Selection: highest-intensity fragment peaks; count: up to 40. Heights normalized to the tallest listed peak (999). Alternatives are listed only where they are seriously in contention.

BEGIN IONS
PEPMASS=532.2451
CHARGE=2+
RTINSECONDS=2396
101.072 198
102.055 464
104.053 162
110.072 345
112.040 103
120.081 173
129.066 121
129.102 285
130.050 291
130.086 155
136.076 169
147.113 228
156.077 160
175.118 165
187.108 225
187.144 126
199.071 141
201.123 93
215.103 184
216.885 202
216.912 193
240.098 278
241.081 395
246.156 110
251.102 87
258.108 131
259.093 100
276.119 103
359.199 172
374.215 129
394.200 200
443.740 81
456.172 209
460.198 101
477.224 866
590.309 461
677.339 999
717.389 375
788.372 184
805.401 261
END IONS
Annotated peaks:
- y6, 677.339
- y4, 477.224
- a1, 102.055
- y5, 590.309
- b2-18, 241.081
- b1, 130.050
- internal-EQ-18, 240.098
- y7, 805.401
- b4-18, 456.172
- y7-18^2, 394.200
- Imm-Q, 101.072
- y7-17, 788.372
- y1, 175.118
- internal-EQ, 258.108
- y3, 374.215
- y2, 246.156
- y4-17, 460.198
- b2, 259.093
- internal-SI, 201.123
Candidates, best first: {"[+42.0106]-SEQSICQAR": "confident"}
Modifications: acetylation on the N-terminus
Formula: C41H70N14O17S
Calculated monoisotopic mass: 1062.4764 Da
Explained intensity: 60%
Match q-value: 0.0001
Precursor neutral mass: 1062.476 Da

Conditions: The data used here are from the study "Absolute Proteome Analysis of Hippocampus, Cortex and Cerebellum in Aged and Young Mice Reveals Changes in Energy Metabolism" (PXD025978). The sample comes from Mus musculus. Sample conditions: strain: C57BL/10J; extract: SDS lysate, MED FASP LysC and trypsin digest. Peptides were produced with trypsin as the protease. MS instrument: Q Exactive HF | fragmentation: HCD.